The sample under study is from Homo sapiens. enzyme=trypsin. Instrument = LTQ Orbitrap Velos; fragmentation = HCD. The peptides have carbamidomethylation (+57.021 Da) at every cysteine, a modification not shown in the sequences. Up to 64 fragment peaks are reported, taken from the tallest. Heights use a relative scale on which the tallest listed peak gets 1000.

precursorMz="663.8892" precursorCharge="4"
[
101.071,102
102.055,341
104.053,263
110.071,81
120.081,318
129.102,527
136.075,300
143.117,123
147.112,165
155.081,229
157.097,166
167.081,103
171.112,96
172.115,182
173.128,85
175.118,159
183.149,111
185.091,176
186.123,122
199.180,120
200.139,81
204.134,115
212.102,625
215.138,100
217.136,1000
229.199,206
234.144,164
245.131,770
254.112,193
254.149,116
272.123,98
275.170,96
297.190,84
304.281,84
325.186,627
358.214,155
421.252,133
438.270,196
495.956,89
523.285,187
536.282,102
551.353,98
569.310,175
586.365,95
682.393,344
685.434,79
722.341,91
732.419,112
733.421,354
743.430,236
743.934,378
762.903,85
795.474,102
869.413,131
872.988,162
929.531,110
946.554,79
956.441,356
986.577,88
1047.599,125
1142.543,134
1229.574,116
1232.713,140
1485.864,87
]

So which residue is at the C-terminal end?
It is lysine (K).

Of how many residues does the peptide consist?
Residues: 26.

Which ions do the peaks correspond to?
y1 +K at 147.112 | y2 +S at 234.144 | y7 at 732.419 | y9 +TL at 946.554 | y10 +T at 1047.599 | y12 +GK at 1232.713 | y15 +PGV at 1485.864 | y15²⁺ at 743.430 | y15³⁺ at 495.956 | y18²⁺ +TGT at 872.988 | y19²⁺ +L at 929.531 | y22³⁺ +NIL at 733.421 | b2 +ML at 245.131 | b3 +L at 358.214 | b5 +PN at 569.310 | b6 +I at 682.393 | b7 +L at 795.474 | y1-H2O at 129.102 | a2 at 217.136 | internal-PGV at 254.149 | internal-LPN at 325.186 | internal-LLPN at 438.270 | internal-PNILL at 551.353 | imm. E at 102.055 | imm. M at 104.053 | y15²⁺ isotope at 743.934

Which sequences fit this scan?
MLLPNILLTGTPGVGKTTLGKELASK
Conf.: almost certain, 99%

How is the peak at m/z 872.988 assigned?
The signal at m/z 872.988 is annotated y18²⁺: the last 18 residues (TGTPGVGKTTLGKELASK), charge 2+.

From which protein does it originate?
Adenylate kinase isoenzyme 6 (AK6, Q9Y3D8), residues 1 to 26.

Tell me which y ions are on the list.
y1, y2, y7, y9, y10, y12, y15, y18, y19 and y22.